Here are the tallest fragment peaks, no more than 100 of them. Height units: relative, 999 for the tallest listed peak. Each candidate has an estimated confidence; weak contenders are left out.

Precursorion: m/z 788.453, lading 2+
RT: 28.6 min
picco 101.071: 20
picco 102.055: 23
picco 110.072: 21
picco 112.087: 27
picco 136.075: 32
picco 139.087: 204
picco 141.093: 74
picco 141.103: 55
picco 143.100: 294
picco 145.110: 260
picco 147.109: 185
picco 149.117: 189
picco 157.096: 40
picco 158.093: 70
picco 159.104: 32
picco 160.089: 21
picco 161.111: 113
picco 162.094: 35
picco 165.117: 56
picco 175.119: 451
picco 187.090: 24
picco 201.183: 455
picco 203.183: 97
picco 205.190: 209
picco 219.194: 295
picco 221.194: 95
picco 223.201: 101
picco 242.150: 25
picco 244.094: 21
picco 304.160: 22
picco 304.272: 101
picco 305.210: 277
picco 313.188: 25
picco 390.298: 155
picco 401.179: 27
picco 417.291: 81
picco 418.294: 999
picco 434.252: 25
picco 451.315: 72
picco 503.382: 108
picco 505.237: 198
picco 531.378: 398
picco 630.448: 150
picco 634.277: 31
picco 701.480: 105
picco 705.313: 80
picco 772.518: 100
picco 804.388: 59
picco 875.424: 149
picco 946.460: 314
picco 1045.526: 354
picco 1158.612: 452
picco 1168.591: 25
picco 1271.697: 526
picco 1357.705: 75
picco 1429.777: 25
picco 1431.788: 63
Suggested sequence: (itraq8)-LIVAAVAESNER
Est. probability: 0.99
Not ruled out: -
Elemental formula: C61[13C]7H118N19[15N]O22 | Calculated monoisotopic mass: 1574.8935 Da | Matched intensity: 54% | Cleavages seen: 10 of 11 | Taxon: Acanthochromis polyacanthus | Precursor neutral mass: 1574.891 Da
Ions assigned: 418.294 (b1) | 1158.612 (y11) | 175.119 (y1) | 531.378 (b2) | 1045.526 (y10) | 946.460 (y9) | 305.210 (whole tag) | 505.237 (y4) | 390.298 (a1) | 630.448 (b3) | 875.424 (y8) | 503.382 (a2) | 701.480 (b4) | 772.518 (b5) | 705.313 (y6) | 158.093 (y1-NH3) | 804.388 (y7) | 634.277 (y5) | 401.179 (y3-NH3) | 112.087 (R-NH3 immonium) | 242.150 (internal VAA) | 313.188 (internal AAVA) | 102.055 (E immonium) | 304.160 (y2) | 244.094 (internal NE)

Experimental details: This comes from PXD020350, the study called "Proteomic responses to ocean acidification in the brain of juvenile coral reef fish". Origin (species): Acanthochromis polyacanthus. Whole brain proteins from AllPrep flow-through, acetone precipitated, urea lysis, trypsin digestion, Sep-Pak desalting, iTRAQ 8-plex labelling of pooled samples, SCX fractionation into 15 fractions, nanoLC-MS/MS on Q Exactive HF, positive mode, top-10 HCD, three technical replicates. Sample details: material: whole brain; time: juvenile, 5 weeks old; extract: protein, tryptic peptides, SCX fractionated; mixed channels: control and elevated CO2 (short-term, long-term, inter-generational) for sensitive and tolerant parental phenotypes. The peptides come from proteins digested with trypsin. Acquisition instrument: Q Exactive HF.